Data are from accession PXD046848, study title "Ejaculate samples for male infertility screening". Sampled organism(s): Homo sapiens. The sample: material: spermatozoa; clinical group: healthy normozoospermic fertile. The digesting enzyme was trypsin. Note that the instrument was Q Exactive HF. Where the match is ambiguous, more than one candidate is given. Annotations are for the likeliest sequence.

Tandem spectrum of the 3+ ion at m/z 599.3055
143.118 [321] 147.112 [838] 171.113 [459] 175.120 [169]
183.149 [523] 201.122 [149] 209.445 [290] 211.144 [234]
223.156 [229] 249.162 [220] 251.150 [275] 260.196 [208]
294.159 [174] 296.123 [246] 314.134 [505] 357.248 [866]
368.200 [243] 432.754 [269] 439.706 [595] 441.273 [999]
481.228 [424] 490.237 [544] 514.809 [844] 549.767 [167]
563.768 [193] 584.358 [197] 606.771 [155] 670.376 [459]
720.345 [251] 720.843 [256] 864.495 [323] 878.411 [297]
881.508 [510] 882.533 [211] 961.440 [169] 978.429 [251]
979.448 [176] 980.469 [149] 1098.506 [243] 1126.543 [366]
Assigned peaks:
147.112 y1
260.196 y2
357.248 y3
670.376 y6
878.411 b8
439.706 b8++
979.448 b9
490.237 b9++
1126.543 b10
563.768 b10++
961.440 b9-H2O
481.228 b9-H2O++
296.123 internal PTD-H2O
314.134 internal PTD
Candidate sequences:
- HGDRSPIDTFPTDPIK | 0.90
Mods: none; Elemental formula: C79H122N22O26; Calculated mass: 1794.8901 Da; Precursor mass error: +2.6 ppm; Matched intensity: 42%; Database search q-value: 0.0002; Source protein: Prostatic acid phosphatase (ACP3, P15309); Order taken from the database: H1-D8, P11-D13